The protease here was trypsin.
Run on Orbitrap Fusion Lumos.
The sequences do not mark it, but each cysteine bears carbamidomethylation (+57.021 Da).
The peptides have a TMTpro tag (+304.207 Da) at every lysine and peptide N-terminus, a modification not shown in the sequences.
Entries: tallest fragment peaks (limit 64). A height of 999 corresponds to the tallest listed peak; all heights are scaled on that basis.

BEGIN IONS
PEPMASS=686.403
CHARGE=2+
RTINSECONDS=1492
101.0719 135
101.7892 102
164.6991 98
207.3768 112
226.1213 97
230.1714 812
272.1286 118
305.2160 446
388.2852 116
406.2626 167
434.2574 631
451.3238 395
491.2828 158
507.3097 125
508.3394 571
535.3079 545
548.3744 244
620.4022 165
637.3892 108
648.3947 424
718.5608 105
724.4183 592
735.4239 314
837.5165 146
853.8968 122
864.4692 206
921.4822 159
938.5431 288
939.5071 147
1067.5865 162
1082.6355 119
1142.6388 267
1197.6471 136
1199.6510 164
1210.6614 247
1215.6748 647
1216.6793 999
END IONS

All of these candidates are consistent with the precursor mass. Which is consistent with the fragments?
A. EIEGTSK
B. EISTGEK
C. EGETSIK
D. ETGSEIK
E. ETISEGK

E. Count the b and y ions that match: 4 for A, 6 for B, 5 for C, 6 for D and 12 for E.

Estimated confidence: 99%
Fragment ions: 434.2574 b1, 724.4183 y4, 508.3394 y2, 535.3079 b2, 305.2160 intact tag, 648.3947 b3, 451.3238 y1, 735.4239 b4, 938.5431 y6, 864.4692 b5, 406.2626 a1, 620.4022 a3, 921.4822 b6, 837.5165 y5, 507.3097 a2, 637.3892 y3